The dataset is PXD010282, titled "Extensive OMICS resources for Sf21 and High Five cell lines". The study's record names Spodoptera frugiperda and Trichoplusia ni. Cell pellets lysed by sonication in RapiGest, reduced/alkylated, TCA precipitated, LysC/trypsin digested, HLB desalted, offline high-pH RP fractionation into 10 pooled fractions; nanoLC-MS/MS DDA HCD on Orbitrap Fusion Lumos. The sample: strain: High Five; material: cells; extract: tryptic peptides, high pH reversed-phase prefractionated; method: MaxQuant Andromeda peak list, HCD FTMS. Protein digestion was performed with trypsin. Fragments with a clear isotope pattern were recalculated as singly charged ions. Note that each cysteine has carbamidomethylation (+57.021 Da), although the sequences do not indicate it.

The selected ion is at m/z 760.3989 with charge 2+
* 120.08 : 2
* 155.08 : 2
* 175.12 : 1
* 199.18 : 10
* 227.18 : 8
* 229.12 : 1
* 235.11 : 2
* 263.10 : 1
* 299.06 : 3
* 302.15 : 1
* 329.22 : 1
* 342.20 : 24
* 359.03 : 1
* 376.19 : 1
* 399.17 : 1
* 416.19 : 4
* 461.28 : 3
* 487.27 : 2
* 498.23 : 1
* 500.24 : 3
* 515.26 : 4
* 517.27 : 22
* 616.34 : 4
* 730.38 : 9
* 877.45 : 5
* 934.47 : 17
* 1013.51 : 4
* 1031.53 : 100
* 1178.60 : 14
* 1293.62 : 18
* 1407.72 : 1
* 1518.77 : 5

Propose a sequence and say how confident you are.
{"ILDFPGFNVPASSR": "almost certain, 99%"}

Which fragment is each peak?
175.12 (y1), 517.27 (y5), 616.34 (y6), 730.38 (y7), 877.45 (y8), 934.47 (y9), 1031.53 (y10), 1178.60 (y11), 1293.62 (y12), 227.18 (b2), 342.20 (b3), 500.24 (y5-NH3), 199.18 (a2), 155.08 (internal-PG), 229.12 (internal-LD), 235.11 (internal-DF-CO), 263.10 (internal-DF), 302.15 (internal-FPG), 376.19 (internal-LDF), 416.19 (internal-PGFN), 515.26 (internal-PGFNV), 120.08 (F immonium)

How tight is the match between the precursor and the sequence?
The deviation from the calculated m/z of 760.3988 is +0.1 ppm.